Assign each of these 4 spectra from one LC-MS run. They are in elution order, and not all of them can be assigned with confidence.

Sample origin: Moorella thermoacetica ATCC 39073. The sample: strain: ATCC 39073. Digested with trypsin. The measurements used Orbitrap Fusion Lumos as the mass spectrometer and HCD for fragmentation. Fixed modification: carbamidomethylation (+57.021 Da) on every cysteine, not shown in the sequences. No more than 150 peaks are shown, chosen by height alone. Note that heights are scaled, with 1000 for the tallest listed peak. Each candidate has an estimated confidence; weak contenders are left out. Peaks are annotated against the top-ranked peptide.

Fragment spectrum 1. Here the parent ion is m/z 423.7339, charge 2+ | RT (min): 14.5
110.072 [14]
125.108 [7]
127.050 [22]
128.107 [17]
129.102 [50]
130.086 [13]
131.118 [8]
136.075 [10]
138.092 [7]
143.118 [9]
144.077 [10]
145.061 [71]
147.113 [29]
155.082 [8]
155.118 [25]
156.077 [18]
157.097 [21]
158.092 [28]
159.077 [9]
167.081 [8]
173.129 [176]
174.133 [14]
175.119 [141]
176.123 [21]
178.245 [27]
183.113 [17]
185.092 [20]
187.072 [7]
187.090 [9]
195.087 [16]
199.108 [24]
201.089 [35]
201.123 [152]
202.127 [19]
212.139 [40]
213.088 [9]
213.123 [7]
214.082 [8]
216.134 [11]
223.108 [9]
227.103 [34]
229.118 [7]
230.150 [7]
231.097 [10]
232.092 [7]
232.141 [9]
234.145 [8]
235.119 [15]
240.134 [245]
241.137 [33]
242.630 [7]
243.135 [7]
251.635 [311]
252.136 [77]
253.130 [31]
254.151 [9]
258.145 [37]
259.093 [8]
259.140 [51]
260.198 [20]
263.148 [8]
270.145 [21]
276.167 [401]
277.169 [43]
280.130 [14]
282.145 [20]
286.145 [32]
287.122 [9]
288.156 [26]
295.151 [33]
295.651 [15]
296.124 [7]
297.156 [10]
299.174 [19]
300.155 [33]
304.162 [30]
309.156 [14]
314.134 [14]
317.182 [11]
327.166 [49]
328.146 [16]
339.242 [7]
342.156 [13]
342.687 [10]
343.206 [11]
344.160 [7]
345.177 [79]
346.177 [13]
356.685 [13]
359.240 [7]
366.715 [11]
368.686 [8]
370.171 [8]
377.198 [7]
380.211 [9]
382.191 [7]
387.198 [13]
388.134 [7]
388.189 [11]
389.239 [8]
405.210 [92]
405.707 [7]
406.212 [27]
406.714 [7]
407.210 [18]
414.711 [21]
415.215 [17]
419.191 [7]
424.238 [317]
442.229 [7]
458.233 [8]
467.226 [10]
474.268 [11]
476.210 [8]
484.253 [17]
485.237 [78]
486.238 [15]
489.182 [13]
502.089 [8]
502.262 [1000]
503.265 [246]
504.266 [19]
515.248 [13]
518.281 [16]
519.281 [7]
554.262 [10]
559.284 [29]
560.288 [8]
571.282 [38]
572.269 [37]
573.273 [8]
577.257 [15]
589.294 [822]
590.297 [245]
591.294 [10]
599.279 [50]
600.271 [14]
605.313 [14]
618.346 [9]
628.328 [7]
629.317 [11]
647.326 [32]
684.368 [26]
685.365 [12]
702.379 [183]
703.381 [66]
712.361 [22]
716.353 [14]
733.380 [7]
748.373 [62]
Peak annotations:
y1: 147.113
y2: 260.198
y3: 389.239
y4: 518.281
y5: 647.326
b4: 458.233
y1-H2O: 129.102
y1-NH3: 130.086
y5-H2O: 629.317
b2-NH3: 183.113
y4 iso1: 519.281
Candidates:
1) KAEEEIK 90%
Modifications: none
Calculated monoisotopic mass: 845.4494 Da
Likely co-fragmented peptide: GSLSPETR, charge 2, m/z 423.72; its peaks: b2 145.061, y1 175.119, b3 258.145, y2 276.167, b4 345.177, y3 405.210, b5 442.229, y4 502.262, y5 589.294, y6 702.379

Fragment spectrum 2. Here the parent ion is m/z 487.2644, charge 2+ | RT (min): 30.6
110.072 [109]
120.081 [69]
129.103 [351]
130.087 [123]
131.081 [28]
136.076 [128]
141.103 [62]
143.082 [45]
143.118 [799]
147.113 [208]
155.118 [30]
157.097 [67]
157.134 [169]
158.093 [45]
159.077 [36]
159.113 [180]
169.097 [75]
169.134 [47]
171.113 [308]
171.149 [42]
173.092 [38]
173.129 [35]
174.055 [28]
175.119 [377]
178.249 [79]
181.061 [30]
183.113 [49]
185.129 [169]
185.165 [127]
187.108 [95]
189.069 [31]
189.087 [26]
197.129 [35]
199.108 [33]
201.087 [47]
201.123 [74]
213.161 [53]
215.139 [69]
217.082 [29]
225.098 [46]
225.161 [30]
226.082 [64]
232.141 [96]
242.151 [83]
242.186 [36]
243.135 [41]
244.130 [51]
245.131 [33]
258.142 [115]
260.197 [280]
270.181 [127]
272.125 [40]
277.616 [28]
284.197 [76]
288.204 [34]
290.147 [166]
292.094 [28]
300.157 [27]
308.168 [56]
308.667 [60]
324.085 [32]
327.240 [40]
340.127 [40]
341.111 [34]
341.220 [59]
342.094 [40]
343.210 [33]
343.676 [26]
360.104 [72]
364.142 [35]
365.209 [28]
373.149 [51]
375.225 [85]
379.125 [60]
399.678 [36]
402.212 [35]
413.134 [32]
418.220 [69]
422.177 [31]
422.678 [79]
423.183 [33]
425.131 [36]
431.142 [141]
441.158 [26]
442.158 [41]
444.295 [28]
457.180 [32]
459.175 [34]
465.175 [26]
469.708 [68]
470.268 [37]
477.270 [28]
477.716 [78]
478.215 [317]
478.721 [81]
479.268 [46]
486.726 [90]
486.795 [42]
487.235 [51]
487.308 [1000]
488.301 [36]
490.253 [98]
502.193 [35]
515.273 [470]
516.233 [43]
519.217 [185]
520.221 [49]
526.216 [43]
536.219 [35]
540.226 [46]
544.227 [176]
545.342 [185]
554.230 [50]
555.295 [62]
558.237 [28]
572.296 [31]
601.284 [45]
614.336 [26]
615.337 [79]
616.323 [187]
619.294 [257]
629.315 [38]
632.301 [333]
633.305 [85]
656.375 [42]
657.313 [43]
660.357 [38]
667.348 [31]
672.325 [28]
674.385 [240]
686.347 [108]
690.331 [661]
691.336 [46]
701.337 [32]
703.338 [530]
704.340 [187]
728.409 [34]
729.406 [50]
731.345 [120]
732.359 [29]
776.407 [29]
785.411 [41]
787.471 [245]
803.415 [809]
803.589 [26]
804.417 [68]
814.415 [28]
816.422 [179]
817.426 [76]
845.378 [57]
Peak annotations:
y1: 147.113
y2: 260.197
y3: 375.225
y4: 490.253
y5: 619.294
y6: 690.331
y7: 803.415
y7++: 402.212
b2: 171.113
b3: 284.197
y1-H2O: 129.103
y1-NH3: 130.087
y2-H2O: 242.186
y5-H2O: 601.284
y6-H2O: 672.325
y7-H2O: 785.411
a2: 143.118
int. EDD-H2O: 342.094
int. EDD: 360.104
int. AEDD: 431.142
y6 iso1: 691.336
y7 iso1: 804.417
Candidates:
1) AVLAEDDIK 99%
Modifications: none
Calculated monoisotopic mass: 972.5128 Da
Likely co-fragmented peptide: GVIAINDDR, charge 2, m/z 486.76; its peaks: b2 157.097, y1 175.119, b3 270.181, y2 290.147, b4 341.220, y4 519.217, y5 632.301, y6 703.338, y7 816.422

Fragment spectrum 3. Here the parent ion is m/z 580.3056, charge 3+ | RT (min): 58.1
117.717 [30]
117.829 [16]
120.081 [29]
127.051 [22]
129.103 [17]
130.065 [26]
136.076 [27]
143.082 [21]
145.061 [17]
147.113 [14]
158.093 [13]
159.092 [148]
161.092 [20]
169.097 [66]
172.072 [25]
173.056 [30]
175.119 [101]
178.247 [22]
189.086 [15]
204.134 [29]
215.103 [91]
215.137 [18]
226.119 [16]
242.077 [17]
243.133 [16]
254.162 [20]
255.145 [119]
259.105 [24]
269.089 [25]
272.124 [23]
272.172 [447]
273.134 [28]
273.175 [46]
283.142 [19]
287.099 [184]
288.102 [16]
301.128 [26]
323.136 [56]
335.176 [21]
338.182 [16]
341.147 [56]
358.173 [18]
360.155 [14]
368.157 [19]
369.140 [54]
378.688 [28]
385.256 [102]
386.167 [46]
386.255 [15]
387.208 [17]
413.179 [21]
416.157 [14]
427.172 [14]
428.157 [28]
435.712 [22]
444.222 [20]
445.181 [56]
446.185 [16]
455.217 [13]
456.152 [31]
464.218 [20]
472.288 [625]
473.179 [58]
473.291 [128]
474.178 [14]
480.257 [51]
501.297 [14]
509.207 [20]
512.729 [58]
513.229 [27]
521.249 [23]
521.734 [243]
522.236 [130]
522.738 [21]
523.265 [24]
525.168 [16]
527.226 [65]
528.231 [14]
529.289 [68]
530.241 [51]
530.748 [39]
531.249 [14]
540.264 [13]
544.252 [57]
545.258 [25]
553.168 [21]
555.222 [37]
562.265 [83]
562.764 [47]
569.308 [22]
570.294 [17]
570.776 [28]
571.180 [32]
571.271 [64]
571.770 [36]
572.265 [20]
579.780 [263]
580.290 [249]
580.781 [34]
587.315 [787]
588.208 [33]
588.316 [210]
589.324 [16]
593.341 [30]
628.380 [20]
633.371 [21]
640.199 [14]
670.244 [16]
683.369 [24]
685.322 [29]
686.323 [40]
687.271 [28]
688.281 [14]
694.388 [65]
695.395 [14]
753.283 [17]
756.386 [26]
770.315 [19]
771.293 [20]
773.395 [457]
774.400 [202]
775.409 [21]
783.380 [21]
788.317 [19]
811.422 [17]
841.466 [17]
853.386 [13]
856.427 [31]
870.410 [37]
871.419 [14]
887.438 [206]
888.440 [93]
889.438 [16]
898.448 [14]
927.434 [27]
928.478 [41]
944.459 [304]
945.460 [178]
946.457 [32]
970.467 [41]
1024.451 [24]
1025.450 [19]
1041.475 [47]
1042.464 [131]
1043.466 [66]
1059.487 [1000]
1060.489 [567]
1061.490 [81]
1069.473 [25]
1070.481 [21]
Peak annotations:
y1: 175.119
y4: 480.257
y5: 593.341
y6: 694.388
y7: 841.466
b2: 254.162
b4: 529.289
b6: 683.369
b7: 811.422
b8: 898.448
b9++: 523.265
y1-NH3: 158.093
a4: 501.297
immonium F: 120.081
immonium Y: 136.076
y6 iso1: 695.395
Candidates:
1) RPFQPGQSFTIYAAR 45%
2) RPFQPGQSFTLYAAR 45%
Leucine and isoleucine cannot be told apart here.

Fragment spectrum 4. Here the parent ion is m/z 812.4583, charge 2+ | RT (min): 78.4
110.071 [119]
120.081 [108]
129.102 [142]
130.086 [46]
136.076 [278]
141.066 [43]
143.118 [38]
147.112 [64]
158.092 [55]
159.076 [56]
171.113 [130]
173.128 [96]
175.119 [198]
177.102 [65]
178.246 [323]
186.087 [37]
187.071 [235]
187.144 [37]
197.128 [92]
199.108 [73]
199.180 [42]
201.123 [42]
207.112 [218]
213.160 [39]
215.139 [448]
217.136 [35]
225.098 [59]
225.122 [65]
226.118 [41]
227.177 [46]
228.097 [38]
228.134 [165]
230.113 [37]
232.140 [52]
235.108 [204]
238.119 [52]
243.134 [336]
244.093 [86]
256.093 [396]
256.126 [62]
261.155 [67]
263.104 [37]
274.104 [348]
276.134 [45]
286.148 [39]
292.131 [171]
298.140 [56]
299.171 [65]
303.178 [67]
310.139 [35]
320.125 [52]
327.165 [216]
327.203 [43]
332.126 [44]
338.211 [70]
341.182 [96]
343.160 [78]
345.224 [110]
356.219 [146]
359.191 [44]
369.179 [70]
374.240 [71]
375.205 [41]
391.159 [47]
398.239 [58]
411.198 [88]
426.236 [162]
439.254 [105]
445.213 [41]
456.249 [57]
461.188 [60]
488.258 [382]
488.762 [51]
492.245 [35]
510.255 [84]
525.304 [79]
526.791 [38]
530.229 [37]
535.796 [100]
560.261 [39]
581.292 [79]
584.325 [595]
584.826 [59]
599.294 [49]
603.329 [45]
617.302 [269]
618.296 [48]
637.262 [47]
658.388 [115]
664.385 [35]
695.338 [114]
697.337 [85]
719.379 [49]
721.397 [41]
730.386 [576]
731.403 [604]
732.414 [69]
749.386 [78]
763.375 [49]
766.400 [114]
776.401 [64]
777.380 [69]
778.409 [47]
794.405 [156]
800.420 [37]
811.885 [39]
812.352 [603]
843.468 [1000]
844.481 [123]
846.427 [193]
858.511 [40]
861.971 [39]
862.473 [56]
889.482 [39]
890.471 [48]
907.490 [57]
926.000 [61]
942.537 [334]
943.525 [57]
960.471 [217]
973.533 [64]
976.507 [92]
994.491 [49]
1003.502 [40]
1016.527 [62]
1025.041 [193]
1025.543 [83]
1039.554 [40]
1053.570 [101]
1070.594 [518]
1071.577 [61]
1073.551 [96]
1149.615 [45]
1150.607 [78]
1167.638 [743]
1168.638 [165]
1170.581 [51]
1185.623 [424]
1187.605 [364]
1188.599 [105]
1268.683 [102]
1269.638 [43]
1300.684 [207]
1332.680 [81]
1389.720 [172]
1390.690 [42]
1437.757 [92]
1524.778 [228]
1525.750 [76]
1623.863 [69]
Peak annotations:
y1: 147.112
y2: 261.155
y3: 374.240
y6: 658.388
y8: 858.511
y9: 973.533
y10: 1070.594
y10++: 535.796
y11: 1167.638
y11++: 584.325
y12: 1268.683
b2: 243.134
b3: 356.219
b7: 766.400
y1-H2O: 129.102
y1-NH3: 130.086
y10-NH3: 1053.570
y10-H2O++: 526.791
y11-H2O: 1149.615
y11-NH3: 1150.607
b2-H2O: 225.122
b3-H2O: 338.211
b4-H2O: 439.254
a2: 215.139
int. PPD: 310.139
int. NVL: 327.203
int. ANVL: 398.239
int. PPDTV: 510.255
int. PPDTVA: 581.292
y11++ iso1: 584.826
y11 iso1: 1168.638
Candidates:
1) EILTPPDTVANVLNK 90%
Modifications: none
Calculated monoisotopic mass: 1622.8879 Da
Likely co-fragmented peptide: ADSLPTGAVVSHINLNDGTVEGLR, charge 3, m/z 812.42; its peaks: y1 175.119, b2 187.071, b3 274.104, y3 345.224, y7 731.403, y8 846.427, y9 960.471, y11 1187.605, y12 1300.684, y14 1524.778